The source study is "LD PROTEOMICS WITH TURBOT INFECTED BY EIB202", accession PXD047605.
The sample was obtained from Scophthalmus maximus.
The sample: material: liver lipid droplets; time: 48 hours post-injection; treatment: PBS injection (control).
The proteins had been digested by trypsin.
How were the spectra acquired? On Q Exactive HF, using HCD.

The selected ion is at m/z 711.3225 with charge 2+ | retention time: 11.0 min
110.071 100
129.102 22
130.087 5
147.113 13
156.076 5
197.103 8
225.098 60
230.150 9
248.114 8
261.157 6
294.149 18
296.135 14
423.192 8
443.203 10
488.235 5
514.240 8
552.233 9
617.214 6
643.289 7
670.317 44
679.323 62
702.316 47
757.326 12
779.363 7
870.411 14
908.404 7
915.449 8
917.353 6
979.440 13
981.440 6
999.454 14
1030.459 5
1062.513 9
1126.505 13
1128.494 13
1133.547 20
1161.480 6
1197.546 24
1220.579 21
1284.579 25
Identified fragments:
- y1+ +K, 147.113
- y2+ +M[Oxidation], 294.149
- y3+ +E, 423.192
- y4+ +E, 552.233
- y6+ +NI, 779.363
- y7+ +E, 908.404
- y8+ +A, 979.440
- y9+ +F, 1126.505
- y10+ +A, 1197.546
- y11+ +S, 1284.579
- b2+ +HS, 225.098
- b3+ +A, 296.135
- b4+ +F, 443.203
- b5+ +A, 514.240
- b6+ +E, 643.289
- b7+ +N, 757.326
- b8+ +I, 870.411
- b9+ +E, 999.454
- b10+ +E, 1128.494
- y1-H2O+, 129.102
- y1-NH3+, 130.087
- y2-CH4SO+, 230.150
- y4-CH4SO+, 488.235
- y9-CH4SO+, 1062.513
- y10-CH4SO+, 1133.547
- y11-CH4SO+, 1220.579
- b9-H2O+, 981.440
- a2+, 197.103
- prec-CH4SO++, 679.323
- prec-H2O++, 702.316
- immonium H, 110.071
Shortlist:
  HSAFAENIEEM[Oxidation]K | 0.99
Calculated monoisotopic mass: 1420.6293 Da | Mass error: +0.8 ppm | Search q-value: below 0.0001 | Residues whose order the peaks leave open: none